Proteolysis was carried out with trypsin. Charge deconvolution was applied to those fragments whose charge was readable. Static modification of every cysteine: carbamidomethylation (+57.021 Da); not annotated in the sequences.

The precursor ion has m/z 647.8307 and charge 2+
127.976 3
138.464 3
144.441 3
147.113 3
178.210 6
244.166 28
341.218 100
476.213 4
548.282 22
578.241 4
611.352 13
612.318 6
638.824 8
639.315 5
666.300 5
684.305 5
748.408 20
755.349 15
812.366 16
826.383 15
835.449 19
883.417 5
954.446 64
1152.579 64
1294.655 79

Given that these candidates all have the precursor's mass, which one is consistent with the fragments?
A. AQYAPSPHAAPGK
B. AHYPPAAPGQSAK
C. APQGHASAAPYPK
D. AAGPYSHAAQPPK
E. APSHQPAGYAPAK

D (AAGPYSHAAQPPK).

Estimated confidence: almost certain, 99%
Fragment matches:
y1	147.113
y2	244.166
y3	341.218
y6	611.352
y7	748.408
y8	835.449
y10^2	548.282
y11	1152.579
y12^2	612.318
b7	684.305
b8	755.349
b9	826.383
b10	954.446
b7-H2O	666.300
parent-H2O^2	638.824
parent-NH3^2	639.315
parent	1294.655